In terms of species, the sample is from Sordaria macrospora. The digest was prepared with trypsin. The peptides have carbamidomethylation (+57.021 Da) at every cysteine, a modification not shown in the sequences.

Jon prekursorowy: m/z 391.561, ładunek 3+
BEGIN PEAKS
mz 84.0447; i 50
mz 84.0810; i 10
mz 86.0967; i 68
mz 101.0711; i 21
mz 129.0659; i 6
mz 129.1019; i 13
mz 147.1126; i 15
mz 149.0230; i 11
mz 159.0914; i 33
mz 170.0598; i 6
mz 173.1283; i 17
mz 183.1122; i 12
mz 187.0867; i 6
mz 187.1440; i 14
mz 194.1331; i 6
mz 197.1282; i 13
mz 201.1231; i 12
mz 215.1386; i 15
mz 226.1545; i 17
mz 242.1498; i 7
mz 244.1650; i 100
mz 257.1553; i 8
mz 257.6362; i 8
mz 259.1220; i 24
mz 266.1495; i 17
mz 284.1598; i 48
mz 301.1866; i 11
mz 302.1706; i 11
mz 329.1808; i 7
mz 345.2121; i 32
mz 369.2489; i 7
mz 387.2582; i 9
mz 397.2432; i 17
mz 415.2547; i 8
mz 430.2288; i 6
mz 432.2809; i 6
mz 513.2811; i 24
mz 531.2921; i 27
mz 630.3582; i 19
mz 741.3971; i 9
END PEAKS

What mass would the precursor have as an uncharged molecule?
It is 1171.661 Da, since (m/z − 1.00728) × 3 gives that value.

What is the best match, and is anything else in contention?
- ITSLQVWTPK: almost certain

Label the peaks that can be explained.
Q-NH3 immonium = 84.0447 | K-NH3 immonium = 84.0810 | L/I immonium = 86.0967 | Q immonium = 101.0711 | y_1-H2O = 129.1019 | y_1 = 147.1126 | W immonium = 159.0914 | int(SL-CO) = 173.1283 | int(SL-H2O) = 183.1122 | a_2 = 187.1440 | b_2-H2O = 197.1282 | int(SL) = 201.1231 | b_2 = 215.1386 | y_2-H2O = 226.1545 | int(LQ) = 242.1498 | y_2 = 244.1650 | y_4-NH3^2 = 257.6362 | y_4^2 = 266.1495 | b_3-H2O = 284.1598 | b_3 = 302.1706 | int(SLQ) = 329.1808 | y_3 = 345.2121 | a_4 = 387.2582 | b_4-H2O = 397.2432 | b_4 = 415.2547 | int(TSLQ) = 430.2288 | y_4-H2O = 513.2811 | y_4 = 531.2921 | y_5 = 630.3582 | y_6-NH3 = 741.3971

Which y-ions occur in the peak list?
y1, y2, y3, y4 and y5.